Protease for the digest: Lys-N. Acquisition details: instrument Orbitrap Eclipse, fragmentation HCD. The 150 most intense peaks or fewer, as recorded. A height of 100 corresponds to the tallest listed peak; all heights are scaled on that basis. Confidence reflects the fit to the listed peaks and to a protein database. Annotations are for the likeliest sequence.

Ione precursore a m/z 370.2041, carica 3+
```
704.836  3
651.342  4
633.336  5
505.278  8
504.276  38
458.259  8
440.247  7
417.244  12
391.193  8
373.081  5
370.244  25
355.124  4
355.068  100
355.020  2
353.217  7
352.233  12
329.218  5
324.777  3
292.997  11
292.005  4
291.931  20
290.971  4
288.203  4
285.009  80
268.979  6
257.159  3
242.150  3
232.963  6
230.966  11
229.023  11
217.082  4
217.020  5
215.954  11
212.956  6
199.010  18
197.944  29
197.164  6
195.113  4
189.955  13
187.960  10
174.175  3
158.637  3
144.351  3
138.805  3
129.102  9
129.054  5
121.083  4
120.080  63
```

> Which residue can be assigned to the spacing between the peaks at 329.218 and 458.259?
The gap comes to 129.041. The residue that fits is glutamate (E), residue mass 129.043.

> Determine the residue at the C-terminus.
That is leucine or isoleucine (L/I).

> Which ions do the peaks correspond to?
imm F = 120.08, imm F M+1 = 121.08, y2 = 288.20, b3 = 329.22, y3 = 417.24, b4-H2O = 440.25, b4 = 458.26, y4 = 504.28, y4 M+1 = 505.28, y5-H2O = 633.34, y5 = 651.34

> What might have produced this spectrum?
- KSLEFSERL (0.99)

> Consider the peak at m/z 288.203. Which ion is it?
You are looking at y2 at m/z 288.203, which corresponds to the last 2 residues (RL), charge 1+.

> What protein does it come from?
cAMP-dependent protein kinase type II-beta regulatory subunit (PRKAR2B, P31323), residues 278 to 286.

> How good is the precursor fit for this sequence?
That is an error of -1.8 ppm, since the calculated m/z is 370.2048.